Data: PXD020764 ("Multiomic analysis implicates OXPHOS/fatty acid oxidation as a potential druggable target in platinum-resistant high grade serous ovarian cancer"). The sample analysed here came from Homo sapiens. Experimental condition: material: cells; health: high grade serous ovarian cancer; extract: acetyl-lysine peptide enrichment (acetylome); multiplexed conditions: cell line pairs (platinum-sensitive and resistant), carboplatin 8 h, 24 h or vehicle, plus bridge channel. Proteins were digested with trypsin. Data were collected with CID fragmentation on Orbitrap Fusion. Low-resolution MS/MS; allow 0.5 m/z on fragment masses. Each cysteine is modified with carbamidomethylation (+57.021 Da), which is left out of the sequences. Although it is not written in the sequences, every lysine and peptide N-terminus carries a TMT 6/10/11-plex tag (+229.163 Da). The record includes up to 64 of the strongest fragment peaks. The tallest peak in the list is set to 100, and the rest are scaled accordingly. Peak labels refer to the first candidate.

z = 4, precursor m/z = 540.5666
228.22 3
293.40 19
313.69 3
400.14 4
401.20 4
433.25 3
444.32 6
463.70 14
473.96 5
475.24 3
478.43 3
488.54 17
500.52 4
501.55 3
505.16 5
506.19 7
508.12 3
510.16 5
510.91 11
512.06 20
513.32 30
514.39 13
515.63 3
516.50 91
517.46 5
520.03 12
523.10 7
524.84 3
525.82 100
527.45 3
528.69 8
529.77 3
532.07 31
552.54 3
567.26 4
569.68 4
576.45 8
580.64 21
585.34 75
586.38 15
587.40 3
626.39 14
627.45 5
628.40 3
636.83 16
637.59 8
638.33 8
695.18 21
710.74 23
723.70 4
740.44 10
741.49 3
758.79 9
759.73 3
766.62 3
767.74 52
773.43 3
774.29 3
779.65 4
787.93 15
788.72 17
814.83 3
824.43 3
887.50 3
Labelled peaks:
| m/z | ion |
|---|---|
| 585.34 | y5 |
| 293.40 | y5++ |
| 636.83 | y10++ |
| 710.74 | y11++ +F |
| 767.74 | y12++ +N |
| 513.32 | b3 +GLL |
| 626.39 | b4 +I |
| 740.44 | b5 +N |
| 887.50 | b6 +F |
| 638.33 | b9++ +IHH |
| 695.18 | b10++ +N |
| 463.70 | b10+++ |
| 787.93 | b11++ +W |
| 525.82 | b11+++ |
| 512.06 | y8++ or y12+++ |
| 514.39 | b3 isotope |
| 586.38 | y5 isotope |
| 627.45 | b4 isotope |
| 741.49 | b5 isotope |
Potential peptides:
1) GLLINFIHHNWPSLLR - confident
Modified residues: only the fixed ones
Precursor mass error: +0.3 ppm
Intensity explained: 56%
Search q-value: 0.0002
Neutral mass: 2158.237 Da